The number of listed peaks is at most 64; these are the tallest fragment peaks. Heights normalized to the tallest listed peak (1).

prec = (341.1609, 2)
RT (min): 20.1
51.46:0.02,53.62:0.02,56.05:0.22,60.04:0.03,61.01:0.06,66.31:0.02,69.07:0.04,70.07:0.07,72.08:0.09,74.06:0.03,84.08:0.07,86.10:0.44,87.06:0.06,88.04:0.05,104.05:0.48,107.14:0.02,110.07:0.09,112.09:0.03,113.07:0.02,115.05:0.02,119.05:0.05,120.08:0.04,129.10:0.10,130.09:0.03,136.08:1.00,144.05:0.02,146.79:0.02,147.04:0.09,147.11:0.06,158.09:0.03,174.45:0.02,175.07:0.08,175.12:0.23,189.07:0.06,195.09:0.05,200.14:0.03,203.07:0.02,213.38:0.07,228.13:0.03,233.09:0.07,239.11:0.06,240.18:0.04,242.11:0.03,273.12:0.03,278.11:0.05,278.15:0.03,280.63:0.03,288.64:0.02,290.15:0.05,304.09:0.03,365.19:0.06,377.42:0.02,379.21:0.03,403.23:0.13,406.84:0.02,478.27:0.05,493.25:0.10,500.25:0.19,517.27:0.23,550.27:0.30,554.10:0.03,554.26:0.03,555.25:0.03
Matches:
#1 MGGGFGR (confidence 0.95)
Mods: none
Formula: C28H44N10O8S
Calculated monoisotopic mass: 680.3064 Da
Precursor mass error: +1.2 ppm
Cleavages seen: 3 of 6
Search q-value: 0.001
Observed mass: 680.307 Da
Order not fixed by the main ion series: G3-G6
Fragment ions:
104.05: Imm-M
112.09: Imm-R-NH3
120.08: Imm-F
158.09: y1-NH3
175.12: y1
189.07: b2
493.25: y5
550.27: y6

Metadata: Taxonomy: Maribacter sp. MAR_2009_72. The study asks how particle-associated Maribacter strains degrade laminarin without a canonical polysaccharide utilization locus. Maribacter sp. MAR_2009_72 was grown on limiting casamino acids alone or with added laminarin, glucose or galactose, in triplicate cultures, and whole-cell proteomes were compared. Proteolysis was carried out with trypsin. Fragmentation by HCD; spectra measured on Q Exactive HF.